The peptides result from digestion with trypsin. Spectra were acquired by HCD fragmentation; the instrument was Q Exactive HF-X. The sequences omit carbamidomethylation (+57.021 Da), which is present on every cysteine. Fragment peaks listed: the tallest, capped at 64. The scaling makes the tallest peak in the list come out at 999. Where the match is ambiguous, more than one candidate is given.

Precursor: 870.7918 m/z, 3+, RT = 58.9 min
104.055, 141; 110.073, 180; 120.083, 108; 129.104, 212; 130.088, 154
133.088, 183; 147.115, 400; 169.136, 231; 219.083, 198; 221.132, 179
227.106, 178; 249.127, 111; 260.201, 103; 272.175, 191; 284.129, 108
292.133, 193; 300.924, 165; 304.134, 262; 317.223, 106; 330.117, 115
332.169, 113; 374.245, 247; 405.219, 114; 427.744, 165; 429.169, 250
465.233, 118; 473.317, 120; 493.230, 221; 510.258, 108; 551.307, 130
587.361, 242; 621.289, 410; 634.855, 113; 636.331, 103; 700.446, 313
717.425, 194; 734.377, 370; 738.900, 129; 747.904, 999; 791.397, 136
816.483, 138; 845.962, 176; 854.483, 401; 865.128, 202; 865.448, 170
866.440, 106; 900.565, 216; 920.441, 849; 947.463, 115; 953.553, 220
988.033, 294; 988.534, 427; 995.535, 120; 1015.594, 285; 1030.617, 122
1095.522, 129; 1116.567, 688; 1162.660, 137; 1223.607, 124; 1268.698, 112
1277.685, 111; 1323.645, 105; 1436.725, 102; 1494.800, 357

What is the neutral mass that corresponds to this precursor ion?
With 1.00728 as the proton mass, (m/z − 1.00728) × 3 = 2609.354 Da.

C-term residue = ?
K (lysine).

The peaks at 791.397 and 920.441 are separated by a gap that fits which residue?
gap=129.044; residue=glutamate (E); residue mass=129.043

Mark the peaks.
m/z 747.904: y14(2+)
m/z 920.441: b8
m/z 1116.567: b10
m/z 621.289: b5
m/z 854.483: y8
m/z 147.115: y1
m/z 734.377: b6
m/z 1494.800: y14
m/z 429.169: int(PESD)
m/z 493.230: b4
m/z 953.553: y9
m/z 129.104: y1-H2O
m/z 717.425: y7
m/z 110.073: imm(H)
m/z 227.106: int(EP)
m/z 845.962: y16(2+)
m/z 427.744: y8(2+)
m/z 130.088: y1-NH3
m/z 104.055: imm(M)
m/z 791.397: b7
m/z 738.900: y14-H2O(2+)
m/z 1223.607: b23-H2O(2+)
m/z 995.535: y19(2+)
m/z 465.233: a4
m/z 947.463: b17(2+)
m/z 634.855: y12(2+)
m/z 1268.698: y12
m/z 510.258: int(LMHQ)
m/z 284.129: int(GEP)
m/z 317.223: y3

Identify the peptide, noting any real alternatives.
[Gln->pyro-Glu]-QLMHQLGEPVPESDIVHTVAEAVK - 99%
Likely co-fragmented peptide: MSEDDFDSILNVNLK/2 at m/z 870.42, with b2 219.083, y2 260.201, y3 374.245, y4 473.317, y5 587.361, y6 700.446, y8 900.565, y9 1015.594, y10 1162.660, y11 1277.685